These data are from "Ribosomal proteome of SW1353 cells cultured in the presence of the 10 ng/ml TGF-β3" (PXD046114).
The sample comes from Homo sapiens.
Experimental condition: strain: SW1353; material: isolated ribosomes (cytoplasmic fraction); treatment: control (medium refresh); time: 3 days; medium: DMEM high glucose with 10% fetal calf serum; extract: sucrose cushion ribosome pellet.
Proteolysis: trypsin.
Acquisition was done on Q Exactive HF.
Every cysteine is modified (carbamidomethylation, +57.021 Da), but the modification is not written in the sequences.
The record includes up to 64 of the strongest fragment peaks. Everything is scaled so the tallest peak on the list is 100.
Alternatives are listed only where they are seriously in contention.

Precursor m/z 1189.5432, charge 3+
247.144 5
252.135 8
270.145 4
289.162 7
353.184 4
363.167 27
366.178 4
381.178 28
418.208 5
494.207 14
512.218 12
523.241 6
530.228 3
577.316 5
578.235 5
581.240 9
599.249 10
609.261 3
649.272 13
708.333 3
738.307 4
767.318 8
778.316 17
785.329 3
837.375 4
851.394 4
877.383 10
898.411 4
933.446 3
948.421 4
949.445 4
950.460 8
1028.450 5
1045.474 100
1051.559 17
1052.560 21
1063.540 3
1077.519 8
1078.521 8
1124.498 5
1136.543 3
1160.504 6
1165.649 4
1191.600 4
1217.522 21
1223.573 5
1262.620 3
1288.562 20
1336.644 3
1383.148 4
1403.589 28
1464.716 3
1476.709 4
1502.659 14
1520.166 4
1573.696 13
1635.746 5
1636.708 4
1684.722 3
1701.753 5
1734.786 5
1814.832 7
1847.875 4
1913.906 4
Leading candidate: EPATMSWLEENVHEVLQAVDAGDPAVEACENR
Confidence: 0.99
Molecular formula: C150H232N42O55S2
Mass error: -0.3 ppm
Matched intensity: 64%
Cleavages seen: 19 of 31
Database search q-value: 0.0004
Protein match: Ribosome quality control complex subunit TCF25 (TCF25, Q9BQ70)
Taxon: Homo sapiens
Stretches of unproven order: E1-M5, S6-E9, E10-N11, V12-E14, D20-A21, N31-R32
Assignments:
a3 270.145
y2 289.162
int. VHE 366.178
b4-H2O 381.178
y3 418.208
b5-H2O 512.218
y9^2 523.241
b5 530.228
y4 578.235
b6-H2O 599.249
y11^2 609.261
y5 649.272
y6 778.316
b7-H2O 785.329
y7 877.383
b8-H2O 898.411
b16^2 933.446
y8 948.421
y9-NH3 1028.450
b9 1045.474
y10 1160.504
y11 1217.522
b11 1288.562
y13 1403.589
y14 1502.659
y15 1573.696
b14-NH3 1636.708
y16-NH3 1684.722
y16 1701.753
b15-H2O 1734.786
y17 1814.832
b16-H2O 1847.875
y18 1913.906